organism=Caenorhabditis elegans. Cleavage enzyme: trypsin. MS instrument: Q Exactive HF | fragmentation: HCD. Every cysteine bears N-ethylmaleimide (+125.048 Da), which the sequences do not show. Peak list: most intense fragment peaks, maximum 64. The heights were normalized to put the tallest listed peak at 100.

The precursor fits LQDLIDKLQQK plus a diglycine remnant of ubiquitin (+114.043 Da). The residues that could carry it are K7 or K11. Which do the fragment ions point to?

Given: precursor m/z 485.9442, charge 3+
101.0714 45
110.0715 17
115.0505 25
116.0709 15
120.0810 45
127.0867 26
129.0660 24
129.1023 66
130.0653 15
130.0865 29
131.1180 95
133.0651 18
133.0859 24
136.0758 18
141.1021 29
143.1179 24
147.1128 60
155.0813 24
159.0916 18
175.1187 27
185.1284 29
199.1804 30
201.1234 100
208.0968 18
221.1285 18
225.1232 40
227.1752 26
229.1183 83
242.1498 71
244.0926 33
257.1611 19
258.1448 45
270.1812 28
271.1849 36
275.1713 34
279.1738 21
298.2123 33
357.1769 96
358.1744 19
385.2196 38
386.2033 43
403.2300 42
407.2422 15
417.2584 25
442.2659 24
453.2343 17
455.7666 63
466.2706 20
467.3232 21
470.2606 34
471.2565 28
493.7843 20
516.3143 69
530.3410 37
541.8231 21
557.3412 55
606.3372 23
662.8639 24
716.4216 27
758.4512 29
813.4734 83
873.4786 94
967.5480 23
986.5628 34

Localization to K7 is in line with y1 at 147.1128, y3 at 403.2300 and y4 at 516.3143; localization to K11 is not. K7 is the modified position, so the peptide reads LQDLIDK[+114.0429]LQQK.

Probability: 0.99
Peak labels: 101.0714: immonium Q | 129.1023: y1-H2O | 130.0865: y1-NH3 | 147.1128: y1 | 225.1232: b2-NH3 | 242.1498: b2 | 257.1611: y2-H2O | 258.1448: y2-NH3 | 275.1713: y2 | 357.1769: b3 | 385.2196: y3-H2O | 386.2033: y3-NH3 | 403.2300: y3 | 442.2659: a4 | 453.2343: b4-NH3 | 470.2606: b4 | 471.2565: IDK[+114.0429] internal | 493.7843: y7^2+ | 516.3143: y4 | 662.8639: y10-H2O^2+ | 758.4512: y5 | 873.4786: y6 | 986.5628: y7